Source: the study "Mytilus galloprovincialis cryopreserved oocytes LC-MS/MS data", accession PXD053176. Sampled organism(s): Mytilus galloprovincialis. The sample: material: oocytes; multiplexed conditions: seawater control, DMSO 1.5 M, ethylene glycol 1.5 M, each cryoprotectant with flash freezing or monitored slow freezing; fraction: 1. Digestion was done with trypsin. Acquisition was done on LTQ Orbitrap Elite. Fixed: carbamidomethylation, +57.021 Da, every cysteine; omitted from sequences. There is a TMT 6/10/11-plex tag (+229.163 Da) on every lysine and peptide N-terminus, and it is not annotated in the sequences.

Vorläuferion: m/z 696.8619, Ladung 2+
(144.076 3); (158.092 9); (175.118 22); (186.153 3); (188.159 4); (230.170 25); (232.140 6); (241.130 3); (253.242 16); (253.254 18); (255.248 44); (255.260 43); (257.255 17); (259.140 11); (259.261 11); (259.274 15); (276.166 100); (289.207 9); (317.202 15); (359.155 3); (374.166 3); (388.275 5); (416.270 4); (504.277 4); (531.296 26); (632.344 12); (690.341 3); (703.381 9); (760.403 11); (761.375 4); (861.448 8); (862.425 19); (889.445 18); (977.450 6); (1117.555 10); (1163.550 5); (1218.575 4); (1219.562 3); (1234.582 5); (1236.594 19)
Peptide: SVDTAGEIDTR
How sure: 0.99
Precursor error: -0.2 ppm; Matched intensity: 60%; Backbone bonds with an ion: 9 of 10; Taxon: Mytilus galloprovincialis; Observed mass: 1391.709 Da
Fragment assignments: 158.092 is y1-NH3; 175.118 is y1; 230.170 is intact tag; 259.140 is y2-NH3; 276.166 is y2; 289.207 is a1; 317.202 is b1; 359.155 is int(TAGE); 374.166 is y3-NH3; 388.275 is a2; 416.270 is b2; 504.277 is y4; 531.296 is b3; 632.344 is b4; 690.341 is y6; 703.381 is b5; 760.403 is b6; 761.375 is y7; 861.448 is a7; 862.425 is y8; 889.445 is b7; 977.450 is y9; 1117.555 is b9